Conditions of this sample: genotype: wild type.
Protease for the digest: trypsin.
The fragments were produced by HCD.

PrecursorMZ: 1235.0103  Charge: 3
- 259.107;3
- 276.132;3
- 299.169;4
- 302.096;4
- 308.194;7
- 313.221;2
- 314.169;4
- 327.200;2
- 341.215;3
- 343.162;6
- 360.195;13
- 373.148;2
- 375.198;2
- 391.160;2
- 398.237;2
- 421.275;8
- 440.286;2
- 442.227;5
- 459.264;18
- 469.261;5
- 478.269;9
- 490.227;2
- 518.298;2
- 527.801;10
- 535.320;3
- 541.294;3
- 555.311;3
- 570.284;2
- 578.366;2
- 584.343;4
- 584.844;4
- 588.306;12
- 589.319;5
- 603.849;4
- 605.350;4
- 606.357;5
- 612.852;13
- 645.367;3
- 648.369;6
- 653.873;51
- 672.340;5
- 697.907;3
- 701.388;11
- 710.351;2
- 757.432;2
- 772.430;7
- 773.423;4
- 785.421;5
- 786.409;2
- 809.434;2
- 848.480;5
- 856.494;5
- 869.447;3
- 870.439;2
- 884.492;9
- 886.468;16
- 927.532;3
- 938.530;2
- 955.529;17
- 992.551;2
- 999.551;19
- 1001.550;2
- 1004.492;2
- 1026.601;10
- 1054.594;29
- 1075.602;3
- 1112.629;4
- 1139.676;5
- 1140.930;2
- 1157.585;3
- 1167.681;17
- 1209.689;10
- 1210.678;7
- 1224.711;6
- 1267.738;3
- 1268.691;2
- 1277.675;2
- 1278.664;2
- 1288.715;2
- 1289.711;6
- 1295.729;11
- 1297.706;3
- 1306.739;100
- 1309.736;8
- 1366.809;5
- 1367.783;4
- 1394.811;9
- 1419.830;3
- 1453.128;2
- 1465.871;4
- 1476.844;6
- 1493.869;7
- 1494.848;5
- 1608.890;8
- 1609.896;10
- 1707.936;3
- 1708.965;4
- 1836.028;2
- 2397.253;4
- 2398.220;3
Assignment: [+57.0215]-AGTATGRIVAVIGAVVDVQFDEGLPPILNALEVQGR (uncertain, 50%)
Observed mass: 3702.009 Da
Ions assigned: 276.132 = int QF | 299.169 = int LNA | 302.096 = int DEG | 308.194 = int LPP | 314.169 = int VVD | 327.200 = int GAVV | 341.215 = int ILN | 343.162 = int DVQ | 360.195 = y3 | 375.198 = int VQF | 391.160 = int QFD | 442.227 = int VDVQ | 459.264 = y4 | 469.261 = b10-H2O²⁺ | 478.269 = b10²⁺ | 490.227 = int DVQF | 527.801 = b11²⁺ | 535.320 = int PPILN | 584.343 = b12²⁺ | 584.844 = b12²⁺ iso1 | 588.306 = y5 | 603.849 = b13-H2O²⁺ | 605.350 = y11²⁺ | 606.357 = int PPILNA | 612.852 = b13²⁺ | 645.367 = y12-NH3²⁺ | 648.369 = b14²⁺ | 653.873 = y12²⁺ | 672.340 = b7 | 697.907 = b15²⁺ | 701.388 = y6 | 757.432 = a8 | 772.430 = y7 | 785.421 = b8 | 856.494 = a9 | 869.447 = y8-NH3 | 884.492 = b9 | 886.468 = y8 | 927.532 = a10 | 955.529 = b10 | 999.551 = y9 | 1026.601 = a11 | 1054.594 = b11 | 1112.629 = y10 | 1139.676 = a12 | 1167.681 = b12 | 1209.689 = y11 | 1224.711 = b13 | 1267.738 = a14 | 1288.715 = y12-H2O | 1289.711 = y12-NH3 | 1295.729 = b14 | 1306.739 = y12 | 1366.809 = a15 | 1394.811 = b15 | 1419.830 = y13 | 1465.871 = a16 | 1476.844 = y14 | 1493.869 = b16 | 1608.890 = b17 | 1609.896 = b17 iso1 | 1707.936 = b18 | 1708.965 = y33²⁺ | 1836.028 = b19 | 2397.253 = b24